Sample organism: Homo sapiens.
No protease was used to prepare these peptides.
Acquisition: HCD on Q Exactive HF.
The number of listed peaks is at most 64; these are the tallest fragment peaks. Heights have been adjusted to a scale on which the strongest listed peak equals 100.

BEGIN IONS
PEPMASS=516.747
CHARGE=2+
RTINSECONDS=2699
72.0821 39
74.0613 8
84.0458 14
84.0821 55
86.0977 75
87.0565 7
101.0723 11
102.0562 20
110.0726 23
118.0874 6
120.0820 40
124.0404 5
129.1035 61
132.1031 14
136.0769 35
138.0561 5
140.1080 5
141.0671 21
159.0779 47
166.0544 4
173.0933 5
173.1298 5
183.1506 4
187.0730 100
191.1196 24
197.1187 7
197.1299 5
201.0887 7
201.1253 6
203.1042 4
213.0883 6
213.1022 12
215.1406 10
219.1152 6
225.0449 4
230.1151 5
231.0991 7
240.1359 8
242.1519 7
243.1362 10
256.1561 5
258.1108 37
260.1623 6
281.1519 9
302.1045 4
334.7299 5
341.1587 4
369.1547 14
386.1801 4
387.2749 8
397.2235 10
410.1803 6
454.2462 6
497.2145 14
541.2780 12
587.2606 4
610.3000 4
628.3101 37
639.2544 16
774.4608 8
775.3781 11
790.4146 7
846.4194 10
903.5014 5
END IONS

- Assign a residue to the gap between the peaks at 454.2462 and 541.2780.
  The residue matching the gap of 87.0318 is serine (S), residue mass 87.0320.

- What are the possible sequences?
  GEAFSSGHQL, probability 99%

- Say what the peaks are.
  132.1031 (y1), 260.1623 (y2), 397.2235 (y3), 454.2462 (y4), 541.2780 (y5), 628.3101 (y6), 775.3781 (y7), 846.4194 (y8), 187.0730 (b2), 258.1108 (b3), 242.1519 (y2-18), 243.1362 (y2-17), 610.3000 (y6-18), 159.0779 (a2), 230.1151 (a3), 173.0933 (EA-28 internal), 191.1196 (AF-28 internal), 201.0887 (EA internal), 219.1152 (AF internal), 369.1547 (SSGH internal), 410.1803 (SGHQ internal), 84.0458 (E-18 immonium), 86.0977 (L/I immonium), 101.0723 (Q immonium), 102.0562 (E immonium), 110.0726 (H immonium), 120.0820 (F immonium)

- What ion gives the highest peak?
  Assignment for m/z 187.0730: b2, i.e. the first 2 residues (GE), charge 1+.

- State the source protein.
  Zinc finger protein 607 (ZNF607, Q96SK3), residues 343 to 352.

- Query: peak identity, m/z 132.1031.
  It is y1 at m/z 132.1031: the last residue (L), charge 1+.